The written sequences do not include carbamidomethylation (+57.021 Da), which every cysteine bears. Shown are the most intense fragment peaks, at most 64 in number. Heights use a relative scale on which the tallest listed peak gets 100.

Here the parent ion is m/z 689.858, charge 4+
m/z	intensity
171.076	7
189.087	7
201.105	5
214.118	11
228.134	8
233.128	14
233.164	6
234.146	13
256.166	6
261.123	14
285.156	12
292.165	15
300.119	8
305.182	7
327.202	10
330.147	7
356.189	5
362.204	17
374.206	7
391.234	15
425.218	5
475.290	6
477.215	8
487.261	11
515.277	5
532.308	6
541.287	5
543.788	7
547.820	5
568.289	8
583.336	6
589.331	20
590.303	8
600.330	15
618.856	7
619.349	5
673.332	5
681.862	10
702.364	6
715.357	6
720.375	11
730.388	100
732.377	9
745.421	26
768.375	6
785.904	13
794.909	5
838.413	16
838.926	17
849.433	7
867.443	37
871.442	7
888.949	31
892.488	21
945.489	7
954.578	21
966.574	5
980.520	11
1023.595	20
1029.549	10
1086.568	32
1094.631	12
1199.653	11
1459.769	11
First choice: YKVPMTFITSEPYLGHFGVGGIGASK (0.99)
PTMs: none; Elemental formula: C129H194N30O35S; Calculated monoisotopic mass: 2755.4044 Da; Backbone bonds with an ion: 20 of 25; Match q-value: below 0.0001; Source protein: Sulfide-quinone reductase (sqr, O67931); Location: 178-203; Neutral mass: 2755.403 Da; Order not shown by the fragments: Y1-K2, P4-T6, G18-V19, S25-K26
Ion assignments:
int. TS-H2O: 171.076
int. TS: 189.087
int. GVG: 214.118
int. GGI: 228.134
int. PY-CO: 233.128
y2: 234.146
int. PY: 261.123
int. GGIG: 285.156
b2: 292.165
y3: 305.182
int. VGGI: 327.202
int. PMT: 330.147
y4: 362.204
b3-NH3: 374.206
b3: 391.234
b7-H2O^2+: 425.218
y5: 475.290
int. PMTF: 477.215
y15^3+: 487.261
y11^2+: 515.277
y6: 532.308
b9^2+: 541.287
y12^2+: 543.788
int. PYLGH: 568.289
y7: 589.331
int. PMTFI: 590.303
y13^2+: 600.330
y14^2+: 681.862
b6-H2O: 702.364
int. PYLGHF: 715.357
b6: 720.375
y15^2+: 730.388
y9: 745.421
y16-H2O^2+: 785.904
y16^2+: 794.909
b7-H2O: 849.433
b7: 867.443
y18^2+: 888.949
y10: 892.488
y19^2+: 945.489
b8: 980.520
y11: 1029.549
y12: 1086.568
y13: 1199.653
y15: 1459.769

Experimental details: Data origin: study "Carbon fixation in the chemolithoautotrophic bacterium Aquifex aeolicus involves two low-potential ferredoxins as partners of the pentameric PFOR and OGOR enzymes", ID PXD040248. The sample derives from Aquifex aeolicus. Experimental condition: strain: VF5; material: cells; medium: SME mineral medium with thiosulfate under H2/CO2; time: late exponential phase; extract: total protein extract (5% SDS), S-Trap digestion. The protein sample was treated with trypsin for digestion. How were the spectra acquired? On Q Exactive, using HCD.